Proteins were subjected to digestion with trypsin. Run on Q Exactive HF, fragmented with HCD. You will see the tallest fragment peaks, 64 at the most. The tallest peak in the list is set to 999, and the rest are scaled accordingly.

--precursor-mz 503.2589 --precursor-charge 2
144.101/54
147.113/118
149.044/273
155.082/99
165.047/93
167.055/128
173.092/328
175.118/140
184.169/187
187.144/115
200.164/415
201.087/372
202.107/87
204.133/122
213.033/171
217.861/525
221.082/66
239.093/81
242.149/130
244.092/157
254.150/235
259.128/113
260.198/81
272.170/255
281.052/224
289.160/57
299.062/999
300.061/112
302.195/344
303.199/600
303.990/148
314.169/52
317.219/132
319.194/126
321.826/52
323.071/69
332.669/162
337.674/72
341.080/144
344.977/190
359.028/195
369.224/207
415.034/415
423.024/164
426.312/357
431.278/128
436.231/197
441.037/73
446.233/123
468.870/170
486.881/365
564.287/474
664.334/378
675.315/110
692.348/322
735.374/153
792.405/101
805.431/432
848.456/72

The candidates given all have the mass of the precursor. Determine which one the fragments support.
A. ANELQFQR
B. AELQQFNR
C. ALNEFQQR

Chosen: B (AELQQFNR). Matched b and y ions: 1 for A, 8 for B and 1 for C.

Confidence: firm
Identified fragments: 175.12 = y1, 289.16 = y2, 436.23 = y3, 564.29 = y4, 692.35 = y5, 805.43 = y6, 201.09 = b2, 314.17 = b3, 675.32 = y5-NH3, 173.09 = a2